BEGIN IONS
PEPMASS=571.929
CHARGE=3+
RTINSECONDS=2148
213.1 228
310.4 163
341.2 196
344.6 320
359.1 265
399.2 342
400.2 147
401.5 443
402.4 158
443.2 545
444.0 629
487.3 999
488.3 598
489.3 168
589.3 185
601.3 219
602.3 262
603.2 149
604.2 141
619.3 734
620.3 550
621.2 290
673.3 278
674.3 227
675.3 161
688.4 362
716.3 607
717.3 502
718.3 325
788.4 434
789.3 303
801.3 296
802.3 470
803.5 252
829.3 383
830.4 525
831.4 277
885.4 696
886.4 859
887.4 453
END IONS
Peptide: SMREDPLPDADPNEK [99%]
PTMs: none; Molecular formula: C70H112N20O28S; Theoretical neutral mass: 1712.7676 Da; Bonds covered: 7 of 14; Observed mass: 1712.765 Da; Residues the ladder does not order: S1-D5, P12-K15
What each peak is: 487.3 is y4, 619.3 is b5, 885.4 is y8, 716.3 is b6, 443.2 is y8++, 788.4 is y7, 829.3 is b7, 673.3 is y6, 359.1 is b6++, 602.3 is y5, 601.3 is b5-H2O, 310.4 is b5++

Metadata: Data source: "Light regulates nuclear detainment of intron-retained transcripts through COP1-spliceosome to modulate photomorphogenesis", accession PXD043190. Sample source (organism): Arabidopsis thaliana. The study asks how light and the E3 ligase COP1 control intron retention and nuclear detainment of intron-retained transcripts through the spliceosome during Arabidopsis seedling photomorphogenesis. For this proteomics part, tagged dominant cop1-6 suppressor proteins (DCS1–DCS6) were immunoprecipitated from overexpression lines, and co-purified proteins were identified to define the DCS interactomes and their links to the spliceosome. Sample details: genotype: DCS5 overexpression (YFP tag); treatment: immunoprecipitation bait DCS5 (YFP tag). Cleavage enzyme: trypsin. Recorded with HCD fragmentation (instrument: Orbitrap Fusion). The fragment scans are low resolution (about ±0.5 m/z).